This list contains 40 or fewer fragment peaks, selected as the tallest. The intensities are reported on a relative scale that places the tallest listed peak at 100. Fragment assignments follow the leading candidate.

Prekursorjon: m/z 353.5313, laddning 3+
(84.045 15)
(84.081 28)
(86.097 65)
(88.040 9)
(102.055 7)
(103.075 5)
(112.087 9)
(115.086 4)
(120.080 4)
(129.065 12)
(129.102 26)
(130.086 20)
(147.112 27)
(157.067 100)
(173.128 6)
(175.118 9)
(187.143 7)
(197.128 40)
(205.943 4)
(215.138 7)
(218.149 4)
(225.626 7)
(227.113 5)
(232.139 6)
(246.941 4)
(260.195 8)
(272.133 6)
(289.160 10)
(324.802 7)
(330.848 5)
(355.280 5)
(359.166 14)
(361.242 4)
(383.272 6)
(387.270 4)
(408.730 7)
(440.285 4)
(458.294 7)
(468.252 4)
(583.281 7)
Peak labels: 84.045 immonium E-H2O, 84.081 immonium K-NH3, 86.097 immonium L/I, 88.040 immonium D, 102.055 a1, 112.087 immonium R-NH3, 129.102 y1-H2O, 130.086 y1-NH3, 147.112 y1, 215.138 a2, 260.195 y2, 359.166 int. SRD, 361.242 y3, 408.730 y7++, 440.285 y4-H2O, 458.294 y4, 468.252 b4-H2O, 583.281 b5-H2O
Best hit: EISRDPTLK
Estimated confidence: firm
Modified residues: none; Calculated monoisotopic mass: 1057.5768 Da; Bonds covered: 5 of 8; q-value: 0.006; From protein: Pup--protein ligase (pafA, A0A0K2GG80); Residues: 254-262; Precursor neutral mass: 1057.572 Da; Residues whose order the peaks leave open: E1-I2, S3-D5

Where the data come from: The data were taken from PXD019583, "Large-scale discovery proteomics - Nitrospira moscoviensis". Species of origin: Nitrospira moscoviensis. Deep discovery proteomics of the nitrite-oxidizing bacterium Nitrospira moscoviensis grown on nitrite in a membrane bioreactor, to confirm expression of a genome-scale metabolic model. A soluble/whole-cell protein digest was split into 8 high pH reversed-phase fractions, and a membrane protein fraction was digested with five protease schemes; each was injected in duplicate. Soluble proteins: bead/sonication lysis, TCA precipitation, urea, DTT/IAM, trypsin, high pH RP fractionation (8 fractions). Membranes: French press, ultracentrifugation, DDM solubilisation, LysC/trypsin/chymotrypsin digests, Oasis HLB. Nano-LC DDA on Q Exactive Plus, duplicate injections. The sample: run type: fraction series; strain: M-1; genome: NZ_CP011801.1; material: cells; medium: NOB mineral salts medium with nitrite; setting: membrane bioreactor, steady state; extract: soluble protein fraction, high pH reversed-phase fractionated; fraction: high pH fraction 2. Cleaved with trypsin.